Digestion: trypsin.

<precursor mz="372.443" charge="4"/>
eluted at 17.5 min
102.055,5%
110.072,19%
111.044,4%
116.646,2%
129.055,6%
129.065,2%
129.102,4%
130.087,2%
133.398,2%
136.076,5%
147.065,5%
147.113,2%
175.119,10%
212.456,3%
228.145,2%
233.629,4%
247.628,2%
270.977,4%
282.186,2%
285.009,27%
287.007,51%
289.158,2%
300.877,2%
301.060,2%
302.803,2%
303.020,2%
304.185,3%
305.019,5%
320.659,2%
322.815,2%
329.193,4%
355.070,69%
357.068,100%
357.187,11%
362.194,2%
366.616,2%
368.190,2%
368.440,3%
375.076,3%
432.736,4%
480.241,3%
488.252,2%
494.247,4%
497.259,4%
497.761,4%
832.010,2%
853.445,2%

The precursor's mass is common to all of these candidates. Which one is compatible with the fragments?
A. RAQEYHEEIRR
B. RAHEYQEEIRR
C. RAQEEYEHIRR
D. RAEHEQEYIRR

Answer: D

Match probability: 0.99
Labelled peaks: 102.055 E immonium, 110.072 H immonium, 136.076 Y immonium, 175.119 y1+, 228.145 b2+, 247.628 b4++, 304.185 y4++, 329.193 a3+, 357.187 b3+, 368.190 p-NH3++++, 368.440 p-NH3++++ M+1, 432.736 y6++, 488.252 y7-H2O++, 494.247 b4+, 497.259 y7++, 497.761 y7++ M+1